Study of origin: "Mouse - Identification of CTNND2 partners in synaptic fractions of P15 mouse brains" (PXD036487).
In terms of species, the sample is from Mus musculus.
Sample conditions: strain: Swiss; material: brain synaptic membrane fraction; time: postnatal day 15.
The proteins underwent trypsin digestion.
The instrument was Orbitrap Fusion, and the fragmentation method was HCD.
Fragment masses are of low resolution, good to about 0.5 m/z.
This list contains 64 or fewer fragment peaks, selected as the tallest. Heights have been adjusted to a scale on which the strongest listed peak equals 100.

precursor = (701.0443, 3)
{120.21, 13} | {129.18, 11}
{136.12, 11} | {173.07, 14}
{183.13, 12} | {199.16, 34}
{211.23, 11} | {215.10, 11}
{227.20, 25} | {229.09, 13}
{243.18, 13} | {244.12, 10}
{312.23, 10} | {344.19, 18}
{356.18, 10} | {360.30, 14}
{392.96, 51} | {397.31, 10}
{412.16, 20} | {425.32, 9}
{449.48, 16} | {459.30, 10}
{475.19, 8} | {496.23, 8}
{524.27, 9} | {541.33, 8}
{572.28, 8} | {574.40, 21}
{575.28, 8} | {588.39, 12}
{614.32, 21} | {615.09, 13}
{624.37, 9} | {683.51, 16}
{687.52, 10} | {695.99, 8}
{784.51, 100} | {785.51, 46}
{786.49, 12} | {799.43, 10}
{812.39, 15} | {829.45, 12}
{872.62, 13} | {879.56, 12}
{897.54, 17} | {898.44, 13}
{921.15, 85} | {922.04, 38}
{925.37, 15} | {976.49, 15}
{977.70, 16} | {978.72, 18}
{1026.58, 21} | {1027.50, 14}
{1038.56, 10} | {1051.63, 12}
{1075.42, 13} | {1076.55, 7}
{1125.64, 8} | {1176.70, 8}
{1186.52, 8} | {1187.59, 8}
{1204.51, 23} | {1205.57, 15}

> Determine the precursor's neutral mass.
2100.111 Da, calculated as (m/z − 1.00728) × 3.

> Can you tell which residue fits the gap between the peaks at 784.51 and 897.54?
The step is 113.03; leucine or isoleucine (L/I) has residue mass 113.08 and matches it.

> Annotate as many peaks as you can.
{"imm F": 120.21, "y1-H2O": 129.18, "b2": 173.07, "y2-H2O": 243.18, "b4": 344.19, "y3": 360.30, "y7++": 392.96, "y8++": 449.48, "y5": 574.40, "y5 isotope": 575.28, "b7-NH3": 624.37, "y6 or y12++": 687.52, "y7": 784.51, "y7 isotope": 785.51, "b9-NH3": 812.39, "b9": 829.45, "y16++ or y8-H2O": 879.56, "y8": 897.54, "b18++": 921.15, "b10": 976.49, "y9": 1026.58, "y9 isotope": 1027.50, "b11": 1075.42, "b11 isotope": 1076.55, "y10": 1125.64, "b12-H2O": 1186.52, "b12": 1204.51, "b12 isotope": 1205.57}

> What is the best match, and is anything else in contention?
{"DGGNPSLSTFVELPITIVNK": "firm, 99%"}